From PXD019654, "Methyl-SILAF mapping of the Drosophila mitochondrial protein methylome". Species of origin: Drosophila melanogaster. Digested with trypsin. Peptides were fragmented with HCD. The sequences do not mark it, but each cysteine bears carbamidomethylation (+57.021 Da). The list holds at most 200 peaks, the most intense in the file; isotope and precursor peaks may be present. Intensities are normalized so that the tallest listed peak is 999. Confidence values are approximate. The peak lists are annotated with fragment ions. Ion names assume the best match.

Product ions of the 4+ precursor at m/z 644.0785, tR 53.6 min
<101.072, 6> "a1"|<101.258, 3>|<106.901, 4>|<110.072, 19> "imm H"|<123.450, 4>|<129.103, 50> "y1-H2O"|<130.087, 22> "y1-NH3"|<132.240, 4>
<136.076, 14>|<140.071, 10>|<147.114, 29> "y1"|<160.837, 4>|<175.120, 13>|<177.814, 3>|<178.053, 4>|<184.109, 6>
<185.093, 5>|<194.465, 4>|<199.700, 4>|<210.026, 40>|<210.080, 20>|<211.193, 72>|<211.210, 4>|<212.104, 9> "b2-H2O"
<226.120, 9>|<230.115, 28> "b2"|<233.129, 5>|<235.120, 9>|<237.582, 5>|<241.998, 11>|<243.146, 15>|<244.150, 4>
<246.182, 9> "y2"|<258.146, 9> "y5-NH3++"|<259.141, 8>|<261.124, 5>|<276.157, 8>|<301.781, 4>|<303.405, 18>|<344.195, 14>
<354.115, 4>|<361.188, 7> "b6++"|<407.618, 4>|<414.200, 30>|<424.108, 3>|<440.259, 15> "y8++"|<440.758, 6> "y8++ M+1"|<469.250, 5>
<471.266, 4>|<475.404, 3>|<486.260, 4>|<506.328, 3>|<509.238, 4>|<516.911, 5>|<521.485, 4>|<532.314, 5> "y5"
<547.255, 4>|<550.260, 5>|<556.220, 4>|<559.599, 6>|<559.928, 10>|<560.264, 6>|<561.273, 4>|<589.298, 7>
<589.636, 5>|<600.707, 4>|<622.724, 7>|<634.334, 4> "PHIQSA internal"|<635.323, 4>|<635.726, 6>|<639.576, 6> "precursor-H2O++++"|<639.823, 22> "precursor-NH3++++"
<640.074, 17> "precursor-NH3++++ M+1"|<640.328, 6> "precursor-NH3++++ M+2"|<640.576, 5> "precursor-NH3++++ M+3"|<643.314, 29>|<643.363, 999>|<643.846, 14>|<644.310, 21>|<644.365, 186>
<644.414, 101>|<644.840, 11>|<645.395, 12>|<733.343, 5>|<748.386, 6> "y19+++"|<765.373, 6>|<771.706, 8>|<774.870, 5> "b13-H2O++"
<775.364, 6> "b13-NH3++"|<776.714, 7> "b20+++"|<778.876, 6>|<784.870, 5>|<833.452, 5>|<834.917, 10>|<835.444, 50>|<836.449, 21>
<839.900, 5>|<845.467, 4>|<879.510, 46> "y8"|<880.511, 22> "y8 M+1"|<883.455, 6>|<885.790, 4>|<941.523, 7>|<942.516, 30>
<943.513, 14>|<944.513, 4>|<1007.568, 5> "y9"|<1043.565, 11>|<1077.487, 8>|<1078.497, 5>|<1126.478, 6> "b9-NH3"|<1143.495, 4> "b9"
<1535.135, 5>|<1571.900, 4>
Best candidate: QTTHRPFCDGTHKQPHIQSAVK, 90%
Molecular formula: C110H173N37O33S
Monoisotopic mass: 2572.2717 Da
Error: +5.1 ppm
Share of listed intensity explained: 16%
Protein match: RE40412p (Dmel\CG3420, Q8SYQ8)
Residues: 115-136
Protein's organism: Drosophila melanogaster
Observed mass: 2572.285 Da
Order taken from the database: Q1-T2, H4-P6, F7-D9, G10-K13, P15-I17, Q18-A20